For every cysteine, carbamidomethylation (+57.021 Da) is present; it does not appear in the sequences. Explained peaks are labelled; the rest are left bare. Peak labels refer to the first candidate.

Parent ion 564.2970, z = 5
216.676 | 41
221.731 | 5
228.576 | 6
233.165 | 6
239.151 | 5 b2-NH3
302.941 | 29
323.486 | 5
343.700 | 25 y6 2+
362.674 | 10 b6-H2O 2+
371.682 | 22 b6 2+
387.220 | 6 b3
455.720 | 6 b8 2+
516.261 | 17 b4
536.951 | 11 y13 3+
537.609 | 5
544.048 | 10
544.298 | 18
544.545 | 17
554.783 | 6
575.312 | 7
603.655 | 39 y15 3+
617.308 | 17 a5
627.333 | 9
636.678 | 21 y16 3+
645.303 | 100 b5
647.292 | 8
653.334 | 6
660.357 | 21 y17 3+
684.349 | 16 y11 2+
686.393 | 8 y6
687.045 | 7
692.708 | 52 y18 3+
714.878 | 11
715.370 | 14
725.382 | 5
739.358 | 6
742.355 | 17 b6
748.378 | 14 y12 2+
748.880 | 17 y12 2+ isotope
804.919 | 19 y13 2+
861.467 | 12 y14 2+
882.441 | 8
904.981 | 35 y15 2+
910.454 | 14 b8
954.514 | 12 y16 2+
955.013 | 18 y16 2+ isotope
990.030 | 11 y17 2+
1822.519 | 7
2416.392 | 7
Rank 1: VRMEEPPAVSLLQDWSRHPQGTKR (confidence 0.99)
Calculated mass: 2816.4504 Da | Explained intensity: 69% | Bonds covered: 12 of 23 | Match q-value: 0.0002 | From protein: Spindlin interactor and repressor of chromatin-binding protein (SPINDOC, Q9BUA3) | Precursor neutral mass: 2816.449 Da | Residues whose order the peaks leave open: V1-M3, D14-H18, P19-R24

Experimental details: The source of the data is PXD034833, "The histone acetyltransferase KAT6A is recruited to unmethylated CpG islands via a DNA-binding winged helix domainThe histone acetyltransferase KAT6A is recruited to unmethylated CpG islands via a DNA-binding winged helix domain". Species of origin: Homo sapiens. Experimental condition: strain: HEK293; material: cells; extract: FLAG immunoprecipitation. Proteins were digested with trypsin. Run on Q Exactive HF, fragmented with HCD.